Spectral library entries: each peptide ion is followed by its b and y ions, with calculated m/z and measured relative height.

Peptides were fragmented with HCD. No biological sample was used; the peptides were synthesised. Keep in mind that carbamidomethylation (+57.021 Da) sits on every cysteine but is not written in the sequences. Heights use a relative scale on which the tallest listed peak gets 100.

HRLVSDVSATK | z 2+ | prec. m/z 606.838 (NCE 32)
> 147.113=57 (y1)
> 248.160=81 (y2)
> 294.167=14 (b2)
> 319.198=23 (y3)
> 354.693=22 (b6^2)
> 404.227=21 (b7^2)
> 406.230=30 (y4)
> 447.743=43 (b8^2)
> 460.258=3 (y9^2)
> 483.262=25 (b9^2)
> 505.298=45 (y5)
> 506.320=15 (b4)
> 533.786=21 (b10^2)
> 538.309=5 (y10^2)
> 593.352=2 (b5)
> 707.357=7 (y7)
> 708.379=100 (b6)
> 806.425=2 (y8)
> 807.447=27 (b7)
> 894.479=23 (b8)
> 919.509=18 (y9)
> 965.516=62 (b9)
> 1066.564=22 (b10)

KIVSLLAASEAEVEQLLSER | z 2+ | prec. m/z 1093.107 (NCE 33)
> 175.119=100 (y1)
> 242.186=38 (b2)
> 304.162=23 (y2)
> 341.255=22 (b3)
> 428.287=14 (b4)
> 504.278=13 (y4)
> 541.371=42 (b5)
> 654.455=16 (b6)
> 745.420=25 (y6)
> 796.529=13 (b8)
> 922.984=46 (y17^2)
> 973.531=24 (y8)
> 1102.574=12 (y9)
> 1173.611=51 (y10)
> 1302.654=22 (y11)
> 1389.686=71 (y12)
> 1460.723=82 (y13)
> 1531.760=92 (y14)
> 1644.844=35 (y15)
> 1844.960=39 (y17)

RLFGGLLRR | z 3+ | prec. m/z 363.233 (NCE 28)
> 166.114=1 (y2^2)
> 175.119=46 (y1)
> 222.656=6 (y3^2)
> 270.192=12 (b2)
> 279.198=3 (y4^2)
> 307.708=4 (y5^2)
> 331.220=5 (y2)
> 336.219=7 (y6^2)
> 409.753=36 (y7^2)
> 417.261=9 (b3)
> 444.304=6 (y3)
> 457.290=24 (b8^2)
> 466.295=100 (y8^2)
> 474.282=13 (b4)
> 531.304=60 (b5)
> 614.410=2 (y5)
> 644.388=22 (b6)
> 671.431=2 (y6)
> 757.472=7 (b7)
> 818.500=3 (y7)

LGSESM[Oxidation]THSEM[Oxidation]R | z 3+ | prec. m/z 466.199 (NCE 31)
> 171.113=41 (b2)
> 175.119=10 (y1)
> 322.154=39 (y2)
> 473.700=62 (b9^2)
> 474.219=46 (b5)
> 505.705=61 (y8^2)
> 538.222=81 (b10^2)
> 538.229=81 (y4)
> 570.226=29 (y9^2)
> 613.742=38 (y10^2)
> 642.253=100 (y11^2)
> 675.288=25 (y5)
> 776.336=40 (y6)

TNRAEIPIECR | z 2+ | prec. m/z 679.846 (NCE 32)
> 175.119=67 (y1)
> 216.098=11 (b2)
> 335.150=100 (y2)
> 372.199=22 (b3)
> 572.279=36 (b5)
> 629.322=12 (y10^2)
> 674.329=75 (y5)
> 685.363=31 (b6)
> 787.413=35 (y6)
> 895.500=12 (b8)
> 916.456=28 (y7)
> 987.493=42 (y8)
> 1024.542=69 (b9)
> 1184.573=10 (b10)

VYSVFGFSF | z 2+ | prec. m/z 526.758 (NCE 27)
> 166.086=100 (y1)
> 253.118=94 (y2)
> 653.329=10 (b6)
> 800.398=13 (b7)
> 887.430=13 (b8)

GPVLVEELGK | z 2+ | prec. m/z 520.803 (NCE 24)
> 147.113=4 (y1)
> 155.081=49 (b2)
> 204.134=13 (y2)
> 254.150=74 (b3)
> 317.218=6 (y3)
> 367.234=42 (b4)
> 394.232=1 (y7^2)
> 443.766=6 (y8^2)
> 446.261=9 (y4)
> 466.302=24 (b5)
> 492.292=16 (y9^2)
> 575.304=50 (y5)
> 595.345=5 (b6)
> 674.372=100 (y6)
> 724.388=3 (b7)
> 787.456=96 (y7)
> 837.472=5 (b8)
> 886.524=27 (y8)
> 894.493=2 (b9)

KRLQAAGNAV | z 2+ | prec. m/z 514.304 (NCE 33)
> 118.086=31 (y1)
> 189.123=47 (y2)
> 285.203=14 (b2)
> 299.195=8 (b5^2)
> 334.714=10 (b6^2)
> 363.224=12 (b7^2)
> 420.246=78 (b8^2)
> 455.764=60 (b9^2)
> 526.346=24 (b4)
> 597.383=37 (b5)
> 668.420=50 (b6)
> 725.442=46 (b7)
> 839.485=100 (b8)
> 910.522=37 (b9)

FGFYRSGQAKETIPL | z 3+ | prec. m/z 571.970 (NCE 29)
> 132.102=2 (y1)
> 205.097=6 (b2)
> 229.155=100 (y2)
> 342.239=1 (y3)
> 352.166=2 (b3)
> 507.743=1 (b9^2)
> 571.791=4 (b10^2)
> 600.341=1 (y11^2)
> 636.312=9 (b11^2)
> 671.330=4 (b5)
> 681.872=2 (y12^2)
> 686.836=16 (b12^2)
> 743.378=16 (b13^2)
> 755.407=3 (y13^2)
> 758.362=1 (b6)
> 783.917=5 (y14^2)
> 791.904=1 (b14^2)
> 943.442=5 (b8)
> 1014.479=10 (b9)
> 1142.574=2 (b10)
> 1271.617=2 (b11)

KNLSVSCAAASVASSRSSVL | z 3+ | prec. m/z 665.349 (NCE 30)
> 132.102=40 (y1)
> 231.170=12 (y2)
> 356.229=10 (b3)
> 430.718=15 (b8^2)
> 466.237=16 (b9^2)
> 501.755=7 (b10^2)
> 542.330=14 (b5)
> 545.271=11 (b11^2)
> 648.367=14 (y6)
> 735.400=62 (y7)
> 795.407=13 (b16^2)
> 806.437=100 (y8)
> 860.429=27 (b8)
> 876.451=11 (y18^2)
> 882.439=21 (b18^2)
> 905.505=24 (y9)
> 931.467=42 (b9)
> 931.973=29 (b19^2)
> 992.537=27 (y10)
> 1002.504=13 (b10)
> 1063.574=8 (y11)